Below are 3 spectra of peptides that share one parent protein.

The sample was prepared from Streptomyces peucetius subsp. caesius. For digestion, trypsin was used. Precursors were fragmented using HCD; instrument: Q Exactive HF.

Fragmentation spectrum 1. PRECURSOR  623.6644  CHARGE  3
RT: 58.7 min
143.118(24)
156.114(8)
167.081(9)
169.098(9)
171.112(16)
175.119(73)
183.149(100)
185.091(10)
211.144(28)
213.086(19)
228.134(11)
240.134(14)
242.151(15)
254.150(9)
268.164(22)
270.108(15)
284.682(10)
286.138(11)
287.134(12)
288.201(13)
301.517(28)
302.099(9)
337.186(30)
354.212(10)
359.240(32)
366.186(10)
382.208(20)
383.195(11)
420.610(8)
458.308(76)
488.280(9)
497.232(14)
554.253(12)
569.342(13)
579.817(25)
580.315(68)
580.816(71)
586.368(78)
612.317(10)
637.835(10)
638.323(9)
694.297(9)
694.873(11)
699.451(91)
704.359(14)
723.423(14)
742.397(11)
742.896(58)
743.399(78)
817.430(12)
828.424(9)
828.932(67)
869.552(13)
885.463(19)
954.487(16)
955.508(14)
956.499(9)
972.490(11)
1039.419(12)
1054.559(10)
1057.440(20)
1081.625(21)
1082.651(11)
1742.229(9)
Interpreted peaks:
175.119: y1
288.201: y2
359.240: y3
458.308: y4
586.368: y5
699.451: y6
869.552: y8
1081.625: y10
286.138: b3
1057.440: b12
569.342: y5-NH3
497.232: b6-H2O
554.253: b7-H2O
1039.419: b12-H2O
228.134: int GLG
270.108: int PDG
287.134: int GTAG
383.195: int PDGI
Top hit: DGLGTAGTDPDGILQVAIR
Estimated probability: 99%

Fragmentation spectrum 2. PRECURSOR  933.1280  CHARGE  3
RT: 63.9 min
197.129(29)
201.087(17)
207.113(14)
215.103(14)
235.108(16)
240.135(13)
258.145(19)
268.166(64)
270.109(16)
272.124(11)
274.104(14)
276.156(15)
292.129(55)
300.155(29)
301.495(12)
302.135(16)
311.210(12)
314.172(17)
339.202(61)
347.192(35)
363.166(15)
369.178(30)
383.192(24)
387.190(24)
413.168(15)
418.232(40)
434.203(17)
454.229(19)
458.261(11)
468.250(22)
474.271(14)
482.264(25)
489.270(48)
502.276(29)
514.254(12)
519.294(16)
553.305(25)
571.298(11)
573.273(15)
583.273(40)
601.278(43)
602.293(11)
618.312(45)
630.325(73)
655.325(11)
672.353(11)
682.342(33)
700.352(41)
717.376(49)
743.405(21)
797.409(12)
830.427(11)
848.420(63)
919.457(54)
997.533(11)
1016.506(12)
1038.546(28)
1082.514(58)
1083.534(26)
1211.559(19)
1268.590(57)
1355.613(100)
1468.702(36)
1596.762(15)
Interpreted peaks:
276.156: y2
347.192: y3
418.232: y4
489.270: y5
618.312: y6
717.376: y7
848.420: y8
919.457: y9
1082.514: y10
1211.559: y11
1268.590: y12
1355.613: y13
1468.702: y14
1596.762: y15
300.155: b3
387.190: b4
601.278: b6
700.352: b7
797.409: b8
1038.546: b11
258.145: y2-H2O
369.178: b4-H2O
468.250: b5-H2O
583.273: b6-H2O
682.342: b7-H2O
672.353: a7
197.129: int VP
201.087: int AE
207.113: int AY-CO
215.103: int VD
235.108: int AY
268.166: int PVA
272.124: int EAA
274.104: int SGE
292.129: int YQ
302.135: int SVD
314.172: int VDV
339.202: int PVAA
363.166: int AYQ
434.203: int AAYQ
630.325: int PVAAYQ
Top hit: VAESVDVPVAAYQISGEYAMVEAAAEK
Estimated probability: 99%

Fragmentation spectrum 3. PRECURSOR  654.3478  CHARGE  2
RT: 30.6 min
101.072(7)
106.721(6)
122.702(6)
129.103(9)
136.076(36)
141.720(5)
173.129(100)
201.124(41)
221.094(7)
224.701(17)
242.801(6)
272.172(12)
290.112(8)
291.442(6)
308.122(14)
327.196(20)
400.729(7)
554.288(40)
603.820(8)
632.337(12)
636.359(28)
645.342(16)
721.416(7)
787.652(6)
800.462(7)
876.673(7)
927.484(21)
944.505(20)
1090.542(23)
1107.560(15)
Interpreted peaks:
272.172: y2
327.196: y6^2+
800.462: y7
400.729: y7^2+
944.505: y9
1107.560: y10
554.288: y10^2+
603.820: y11^2+
201.124: b2
636.359: y6-NH3
927.484: y9-NH3
1090.542: y10-NH3
173.129: a2
645.342: precursor-H2O^2+
221.094: int YG
290.112: int YGS-H2O
308.122: int YGS
136.076: imm(Y)
Top hit: TVYGSFPGARPR
Estimated probability: 99%

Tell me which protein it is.
Delta-aminolevulinic acid dehydratase (hemB, A0ABY6I9H6).

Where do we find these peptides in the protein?
TVYGSFPGARPR (2-13), DGLGTAGTDPDGILQVAIR (92-110), VAESVDVPVAAYQISGEYAMVEAAAEK (267-293).

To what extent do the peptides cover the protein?
Out of 333 residues, 58; that is 17%.